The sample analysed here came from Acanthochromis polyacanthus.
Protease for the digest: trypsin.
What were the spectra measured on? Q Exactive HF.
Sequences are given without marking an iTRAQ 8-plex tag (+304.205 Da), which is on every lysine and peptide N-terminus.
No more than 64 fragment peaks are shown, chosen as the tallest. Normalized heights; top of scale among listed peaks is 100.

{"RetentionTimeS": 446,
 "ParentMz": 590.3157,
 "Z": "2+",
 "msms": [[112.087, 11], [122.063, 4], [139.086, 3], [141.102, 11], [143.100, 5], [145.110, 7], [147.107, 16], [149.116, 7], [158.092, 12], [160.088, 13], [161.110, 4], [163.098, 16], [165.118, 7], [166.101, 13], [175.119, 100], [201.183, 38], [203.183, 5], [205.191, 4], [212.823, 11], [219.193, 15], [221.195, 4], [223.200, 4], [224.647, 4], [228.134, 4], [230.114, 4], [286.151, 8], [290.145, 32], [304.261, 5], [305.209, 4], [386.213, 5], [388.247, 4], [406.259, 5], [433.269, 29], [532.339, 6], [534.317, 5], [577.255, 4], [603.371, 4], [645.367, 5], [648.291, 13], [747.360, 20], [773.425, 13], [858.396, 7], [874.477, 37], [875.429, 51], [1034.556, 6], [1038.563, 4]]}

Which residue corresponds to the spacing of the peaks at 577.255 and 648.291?
The step is 71.036; alanine (A) has residue mass 71.037 and matches it.

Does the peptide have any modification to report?
No modification to report.

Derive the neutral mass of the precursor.
1178.617 Da [(m/z − 1.00728) × 2].

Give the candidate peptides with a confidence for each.
QVAASEDR
Match confidence: 0.99
Also possible: none close

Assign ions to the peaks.
175.12 y1; 290.15 y2; 577.26 y5; 648.29 y6; 747.36 y7; 433.27 b1; 532.34 b2; 603.37 b3; 158.09 y1-NH3; 230.11 internal-AAS; 112.09 R-NH3 immonium; 305.21 cleaved tag